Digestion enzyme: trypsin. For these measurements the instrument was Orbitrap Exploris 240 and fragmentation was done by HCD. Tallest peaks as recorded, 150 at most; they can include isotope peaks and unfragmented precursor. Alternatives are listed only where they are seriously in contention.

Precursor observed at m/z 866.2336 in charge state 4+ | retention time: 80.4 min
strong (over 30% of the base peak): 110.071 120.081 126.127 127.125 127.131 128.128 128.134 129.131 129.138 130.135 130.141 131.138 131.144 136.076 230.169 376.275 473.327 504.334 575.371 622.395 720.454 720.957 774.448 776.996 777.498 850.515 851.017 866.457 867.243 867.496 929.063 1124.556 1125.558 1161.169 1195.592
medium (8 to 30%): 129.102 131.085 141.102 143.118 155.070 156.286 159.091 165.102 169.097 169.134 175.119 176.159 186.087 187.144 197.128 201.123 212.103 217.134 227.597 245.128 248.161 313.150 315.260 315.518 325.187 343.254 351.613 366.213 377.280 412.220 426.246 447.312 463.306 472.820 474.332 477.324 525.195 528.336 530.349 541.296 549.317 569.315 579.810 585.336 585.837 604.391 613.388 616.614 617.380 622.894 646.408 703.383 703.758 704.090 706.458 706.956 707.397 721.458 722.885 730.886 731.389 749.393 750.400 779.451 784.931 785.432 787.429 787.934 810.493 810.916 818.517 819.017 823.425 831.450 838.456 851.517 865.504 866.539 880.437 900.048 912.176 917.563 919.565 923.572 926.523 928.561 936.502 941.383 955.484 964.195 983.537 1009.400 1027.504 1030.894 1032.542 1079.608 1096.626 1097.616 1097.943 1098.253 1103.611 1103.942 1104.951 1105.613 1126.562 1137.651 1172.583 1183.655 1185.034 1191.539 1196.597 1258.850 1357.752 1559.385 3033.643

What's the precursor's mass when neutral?
The value is 3460.905 Da, the product of (m/z − 1.00728) and 4.

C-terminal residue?
It is arginine (R).

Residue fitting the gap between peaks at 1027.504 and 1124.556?
The interval measures 97.052 and matches proline (P), residue mass 97.053.

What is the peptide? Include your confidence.
[+229.1629]-LPFK[+229.1629]PTTPVIM[+15.9949]VGPGTGVAPFMGFIQER, 99%

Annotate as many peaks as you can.
m/z 120.08: Imm-F
m/z 126.13: tag reporter
m/z 127.13: tag reporter
m/z 127.13: tag reporter
m/z 128.13: tag reporter
m/z 128.13: tag reporter
m/z 129.13: tag reporter
m/z 129.14: tag reporter
m/z 130.14: tag reporter
m/z 130.14: tag reporter
m/z 131.14: tag reporter
m/z 131.14: tag reporter
m/z 175.12: y_1
m/z 212.10: GPG internal
m/z 230.17: intact tag
m/z 313.15: GPGT internal
m/z 315.26: a_1
m/z 325.19: GVAP internal
m/z 343.25: b_1
m/z 412.22: PGTGV internal
m/z 472.82: b_4++
m/z 613.39: b_7-H2O++
m/z 622.40: b_7++
m/z 622.89: b_7++ isotope
m/z 720.45: b_9++
m/z 720.96: b_9++ isotope
m/z 721.46: b_9++ 2nd isotope
m/z 731.39: y_6-H2O
m/z 749.39: y_6
m/z 750.40: y_6 isotope
m/z 777.00: b_10++
m/z 777.50: b_10++ isotope
m/z 850.52: b_11++
m/z 851.02: b_11++ isotope
m/z 851.52: b_11++ 2nd isotope
m/z 880.44: y_7
m/z 900.05: b_12++
m/z 928.56: b_13++
m/z 929.06: b_13++ isotope
m/z 1027.50: y_8
m/z 1124.56: y_9
m/z 1125.56: y_9 isotope
m/z 1126.56: y_9 2nd isotope
m/z 1161.17: b_19-NH3++
m/z 1195.59: y_10
m/z 1196.60: y_10 isotope

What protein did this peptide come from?
NADPH--cytochrome P450 reductase (Por, P37040), residues 520 to 547.